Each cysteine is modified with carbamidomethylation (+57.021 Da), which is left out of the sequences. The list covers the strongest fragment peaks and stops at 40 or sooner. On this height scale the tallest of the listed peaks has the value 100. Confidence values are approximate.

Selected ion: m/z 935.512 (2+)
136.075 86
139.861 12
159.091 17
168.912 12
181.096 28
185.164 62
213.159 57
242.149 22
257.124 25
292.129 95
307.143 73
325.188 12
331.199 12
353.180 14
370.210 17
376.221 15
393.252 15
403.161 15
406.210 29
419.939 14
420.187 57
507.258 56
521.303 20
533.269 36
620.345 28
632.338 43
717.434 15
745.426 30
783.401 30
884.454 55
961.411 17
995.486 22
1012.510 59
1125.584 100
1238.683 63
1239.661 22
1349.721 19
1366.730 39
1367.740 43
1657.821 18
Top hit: VIYQQIIQTYLTVCK (very high)
PTMs: only the fixed ones | Formula: C86H140N20O24S | Bond coverage: 12 of 14 | Protein match: Condensin-2 complex subunit G2 (NCAPG2, Q86XI2) | Protein positions: 875-889 | Species: Homo sapiens | Measured neutral mass: 1869.009 Da
Annotation:
  307.14 y2
  406.21 y3
  507.26 y4
  620.35 y5
  783.40 y6
  884.45 y7
  1012.51 y8
  1125.58 y9
  1238.68 y10
  1366.73 y11
  213.16 b2
  376.22 b3
  632.34 b5
  745.43 b6
  995.49 y8-NH3
  1349.72 y11-NH3
  185.16 a2
  717.43 a6
  242.15 QI internal
  257.12 QQ internal
  292.13 YQ internal
  370.21 QQI internal
  420.19 YQQ internal
  533.27 IYQQ internal
  136.08 immonium Y
  1367.74 y11 13C

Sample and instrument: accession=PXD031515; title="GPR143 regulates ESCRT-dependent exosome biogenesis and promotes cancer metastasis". The sample is from Homo sapiens. Acquisition instrument: Q Exactive.